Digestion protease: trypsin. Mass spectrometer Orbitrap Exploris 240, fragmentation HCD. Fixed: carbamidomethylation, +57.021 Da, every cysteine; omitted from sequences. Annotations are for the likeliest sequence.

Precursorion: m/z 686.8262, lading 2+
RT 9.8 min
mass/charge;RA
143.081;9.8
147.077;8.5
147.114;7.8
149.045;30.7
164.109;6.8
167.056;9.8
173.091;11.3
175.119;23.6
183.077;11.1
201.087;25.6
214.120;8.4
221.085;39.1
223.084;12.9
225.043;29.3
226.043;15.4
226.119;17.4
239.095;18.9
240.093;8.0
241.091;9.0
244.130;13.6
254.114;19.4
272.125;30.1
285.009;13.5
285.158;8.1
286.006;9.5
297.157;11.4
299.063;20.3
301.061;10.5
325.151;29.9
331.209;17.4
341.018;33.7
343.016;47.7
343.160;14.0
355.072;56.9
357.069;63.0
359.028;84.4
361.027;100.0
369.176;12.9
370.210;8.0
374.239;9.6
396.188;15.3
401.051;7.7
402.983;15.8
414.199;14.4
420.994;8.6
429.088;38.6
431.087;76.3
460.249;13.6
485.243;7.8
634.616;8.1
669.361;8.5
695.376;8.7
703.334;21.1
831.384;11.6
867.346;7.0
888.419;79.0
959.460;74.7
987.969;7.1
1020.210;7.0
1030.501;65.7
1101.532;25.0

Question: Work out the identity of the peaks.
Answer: 888.419 = y8; 959.460 = y9; 1030.501 = y10; 272.125 = b3; 325.151 = b4-H2O; 201.087 = b2; 1101.532 = y11; 175.119 = y1; 703.334 = y6; 254.114 = b3-H2O; 331.209 = y3; 396.188 = b5-H2O; 414.199 = b5; 343.160 = b4; 460.249 = y4; 244.130 = a3; 831.384 = y7; 173.091 = a2; 183.077 = b2-H2O; 214.120 = internal-AAA; 285.158 = internal-AAAA; 485.243 = b6

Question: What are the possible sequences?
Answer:
1. EAAAAAGQQDEGVR [0.99]